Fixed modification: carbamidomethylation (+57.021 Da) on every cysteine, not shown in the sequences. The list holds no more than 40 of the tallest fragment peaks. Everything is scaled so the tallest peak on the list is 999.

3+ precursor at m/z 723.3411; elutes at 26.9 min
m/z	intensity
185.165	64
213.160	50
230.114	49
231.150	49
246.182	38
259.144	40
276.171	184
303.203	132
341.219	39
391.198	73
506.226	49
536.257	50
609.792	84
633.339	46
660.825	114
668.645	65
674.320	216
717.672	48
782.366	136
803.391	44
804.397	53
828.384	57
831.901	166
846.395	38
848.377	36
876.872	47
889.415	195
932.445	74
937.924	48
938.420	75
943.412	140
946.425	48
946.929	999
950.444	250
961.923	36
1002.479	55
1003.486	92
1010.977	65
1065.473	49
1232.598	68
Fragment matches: y2 +VK (246.182), y3 +G (303.203), y6 +CGI (633.339), y9 +GME (950.444), y10 +N[Deamidated] (1065.473), y12(2+) +VR (660.825), y14(2+) +NE (782.366), y15(2+) +V (831.901), y16(2+) +D (889.415), y17(2+) +D (946.929), y18(2+) +K (1010.977), y18(3+) (674.320), b2 +FK (276.171), b3 +D (391.198), b4 +D (506.226), b7 +VNE (848.377), b10(2+) +VRN[Deamidated] (609.792), b15(2+) (876.872), b17(2+) +IG (961.923), y17-18(2+) (937.924), y17-17(2+) (938.420), b2-17 (259.144), parent-17(3+) (717.672)
Candidates:
1. FKDDVNEVRN[Deamidated]GMECGIGVK (firm, 98%)
Modified residues: deamidation on N10 | Formula: C90H146N26O32S2 | Theoretical neutral mass: 2167.0038 Da | Cleavages seen: 12 of 18 | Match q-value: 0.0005 | Species: Photorhabdus laumondii | Observed mass: 2167.001 Da

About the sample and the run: Derived from Photorhabdus laumondii. Peptides were produced with trypsin as the protease. MS used: Q Exactive.